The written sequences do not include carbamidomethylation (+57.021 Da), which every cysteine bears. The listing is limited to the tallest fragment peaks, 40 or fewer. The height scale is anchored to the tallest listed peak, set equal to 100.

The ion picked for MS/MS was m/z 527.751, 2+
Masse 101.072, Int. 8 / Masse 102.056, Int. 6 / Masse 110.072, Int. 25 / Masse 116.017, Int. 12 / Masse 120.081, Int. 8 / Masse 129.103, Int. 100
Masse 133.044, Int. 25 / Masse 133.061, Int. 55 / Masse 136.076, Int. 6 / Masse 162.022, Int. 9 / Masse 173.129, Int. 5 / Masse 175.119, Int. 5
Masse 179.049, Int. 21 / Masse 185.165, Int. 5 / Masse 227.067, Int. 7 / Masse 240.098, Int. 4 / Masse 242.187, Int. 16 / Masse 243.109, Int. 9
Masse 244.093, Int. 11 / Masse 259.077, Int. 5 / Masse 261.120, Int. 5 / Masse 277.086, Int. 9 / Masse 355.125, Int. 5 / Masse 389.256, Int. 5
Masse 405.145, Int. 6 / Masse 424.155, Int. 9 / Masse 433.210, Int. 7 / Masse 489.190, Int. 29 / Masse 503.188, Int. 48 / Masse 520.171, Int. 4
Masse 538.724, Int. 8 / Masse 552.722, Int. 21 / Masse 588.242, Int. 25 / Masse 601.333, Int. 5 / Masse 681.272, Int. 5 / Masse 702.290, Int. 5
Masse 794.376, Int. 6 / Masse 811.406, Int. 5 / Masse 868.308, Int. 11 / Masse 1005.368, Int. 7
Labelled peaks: y1 = 133.061, y2 = 261.120, b2 = 242.187, b3 = 389.256, b6 = 794.376, y2-H2O = 243.109, y2-NH3 = 244.093, y4-NH3 = 520.171, b5-CH4SO = 601.333, Imm-Q = 101.072, Imm-E = 102.056, Imm-F = 120.081
Top candidate: IKFEM[Oxidation]EQN
Estimated probability: 0.99
Mods: oxidation on M5; Molecular formula: C45H71N11O16S; Cleavages seen: 4 of 7; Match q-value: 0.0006; Species: Homo sapiens; Observed mass: 1053.487 Da; Termini: one end was not made by the enzyme; Order not fixed by the main ion series: I1-K2, E4-E6

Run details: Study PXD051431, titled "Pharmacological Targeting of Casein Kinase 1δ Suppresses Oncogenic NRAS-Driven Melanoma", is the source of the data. The analysed material came from Homo sapiens. Proteins were subjected to digestion with trypsin. Spectra from Q Exactive, fragmentation method HCD.